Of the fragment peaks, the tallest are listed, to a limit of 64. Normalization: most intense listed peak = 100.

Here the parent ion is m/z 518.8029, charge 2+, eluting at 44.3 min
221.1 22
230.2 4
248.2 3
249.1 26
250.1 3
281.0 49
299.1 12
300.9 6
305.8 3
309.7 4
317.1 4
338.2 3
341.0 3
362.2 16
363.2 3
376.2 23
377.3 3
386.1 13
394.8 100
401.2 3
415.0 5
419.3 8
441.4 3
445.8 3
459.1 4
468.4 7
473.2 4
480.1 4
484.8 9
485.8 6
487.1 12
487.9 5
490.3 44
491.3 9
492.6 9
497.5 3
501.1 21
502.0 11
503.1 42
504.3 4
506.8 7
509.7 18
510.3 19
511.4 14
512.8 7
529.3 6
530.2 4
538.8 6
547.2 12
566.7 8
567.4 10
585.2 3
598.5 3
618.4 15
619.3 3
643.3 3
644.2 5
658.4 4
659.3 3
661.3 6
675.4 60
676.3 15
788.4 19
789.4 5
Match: TFLGQNK(tmt)
Assignment confidence: 0.99
Other candidates: none
Modifications: a TMT 6/10/11-plex tag on K7
Chemical formula: C44[13C]4H78N11[15N]O13
Backbone bonds with an ion: 5 of 6
From protein: Protein RUFY3 (RUFY3, Q7L099)
Protein's organism: Homo sapiens
Neutral mass: 1035.591 Da
Peak labels:
* 221.1 = a2
* 249.1 = b2
* 362.2 = b3
* 363.2 = b3 iso1
* 376.2 = y1
* 377.3 = y1 iso1
* 394.8 = y5++
* 401.2 = b4-H2O
* 419.3 = b4
* 473.2 = y2-NH3
* 490.3 = y2
* 491.3 = y2 iso1
* 509.7 = precursor-H2O++
* 529.3 = b5-H2O
* 547.2 = b5
* 618.4 = y3
* 619.3 = y3 iso1
* 643.3 = b6-H2O
* 644.2 = b6-NH3
* 658.4 = y4-NH3
* 661.3 = b6
* 675.4 = y4
* 676.3 = y4 iso1
* 788.4 = y5
* 789.4 = y5 iso1

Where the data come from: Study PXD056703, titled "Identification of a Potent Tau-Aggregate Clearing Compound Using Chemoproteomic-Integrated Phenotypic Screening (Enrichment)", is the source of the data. The specimen is from Homo sapiens. Live SH-SY5Y cells treated with probe (5 µM) ± competitor (25 µM) 30 min; lysis, CuAAC click to biotin-azide, MeOH/CHCl3 precipitation, reduction/alkylation, streptavidin enrichment, on-bead trypsin digestion, TMT labelling, fractionation; Orbitrap Fusion Lumos. Recorded for this sample: strain: SH-SY5Y; material: cell lysate; extract: streptavidin enrichment of probe-labelled proteins. The digestion used trypsin. The peptide ions were fragmented by CID; the mass spectrometer was Orbitrap Fusion Lumos. Fragment m/z values are accurate only to about 0.5.